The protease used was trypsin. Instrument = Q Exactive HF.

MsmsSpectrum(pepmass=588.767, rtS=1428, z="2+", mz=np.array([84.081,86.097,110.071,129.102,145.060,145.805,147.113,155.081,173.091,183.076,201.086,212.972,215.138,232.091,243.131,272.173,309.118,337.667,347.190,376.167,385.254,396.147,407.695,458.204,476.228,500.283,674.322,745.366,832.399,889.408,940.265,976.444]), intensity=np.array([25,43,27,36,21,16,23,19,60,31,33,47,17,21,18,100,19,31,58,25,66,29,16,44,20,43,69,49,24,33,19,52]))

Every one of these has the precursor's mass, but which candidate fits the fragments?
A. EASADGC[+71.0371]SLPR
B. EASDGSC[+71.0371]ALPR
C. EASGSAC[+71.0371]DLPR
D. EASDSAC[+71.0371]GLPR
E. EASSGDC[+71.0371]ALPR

Answer: C, EASGSAC[+71.0371]DLPR. b and y ions matched: 5 for A, 5 for B, 10 for C, 5 for D and 6 for E.

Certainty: 99%
Labelled peaks: 272.173 (y2) | 385.254 (y3) | 500.283 (y4) | 674.322 (y5) | 337.667 (y5^2) | 745.366 (y6) | 832.399 (y7) | 889.408 (y8) | 976.444 (y9) | 201.086 (b2) | 407.695 (y7-H2O^2) | 183.076 (b2-H2O) | 173.091 (a2) | 145.060 (int. SG) | 232.091 (int. SGS) | 86.097 (immonium L/I)